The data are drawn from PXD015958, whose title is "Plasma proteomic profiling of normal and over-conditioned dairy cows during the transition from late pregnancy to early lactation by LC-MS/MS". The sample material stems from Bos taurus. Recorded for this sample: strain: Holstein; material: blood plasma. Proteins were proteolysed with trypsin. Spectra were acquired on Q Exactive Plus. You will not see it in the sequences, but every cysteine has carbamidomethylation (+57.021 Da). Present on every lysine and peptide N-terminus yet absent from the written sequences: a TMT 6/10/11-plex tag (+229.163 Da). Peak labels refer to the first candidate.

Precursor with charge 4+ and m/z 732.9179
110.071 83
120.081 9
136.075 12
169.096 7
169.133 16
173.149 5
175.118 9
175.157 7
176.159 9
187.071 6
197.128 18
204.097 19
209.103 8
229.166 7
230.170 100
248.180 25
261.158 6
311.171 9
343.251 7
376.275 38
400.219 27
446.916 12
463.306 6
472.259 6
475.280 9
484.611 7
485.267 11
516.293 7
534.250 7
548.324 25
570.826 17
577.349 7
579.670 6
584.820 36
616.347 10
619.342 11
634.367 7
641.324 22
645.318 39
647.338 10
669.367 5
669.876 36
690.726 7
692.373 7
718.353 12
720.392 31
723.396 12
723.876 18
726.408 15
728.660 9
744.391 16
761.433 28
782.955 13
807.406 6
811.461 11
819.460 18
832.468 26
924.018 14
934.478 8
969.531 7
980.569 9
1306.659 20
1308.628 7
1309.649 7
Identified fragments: 376.275 = y1, 548.324 = y3, 761.433 = y5, 832.468 = y6, 969.531 = y7, 485.267 = y7++, 516.293 = b5++, 584.820 = b6++, 669.876 = b8++, 446.916 = b8+++, 726.408 = b9++, 484.611 = b9+++, 782.955 = b10++, 811.461 = b11++, 924.018 = b13++, 616.347 = b13+++, 980.569 = b14++, 728.660 = precursor-NH3++++, 110.071 = immonium H, 230.170 = cleaved tag
Hits:
1. KGEEEHLGILGPQLHANVGDK | almost certain
Mods: only the fixed ones; Calculated mass: 2927.6437 Da; Mass error: -0.4 ppm; Bonds covered: 12 of 20; Organism: Bos taurus; Measured neutral mass: 2927.642 Da; Residues the ladder does not order: K1-E5, L7-G8, P12-Q13, N17-V18, G19-D20
Looks chimeric with: WNDVPCSK, 2+, precursor 732.39. Ions: 463.306 = y2, 645.318 = b3, 720.392 = y4, 819.460 = y5, 934.478 = y6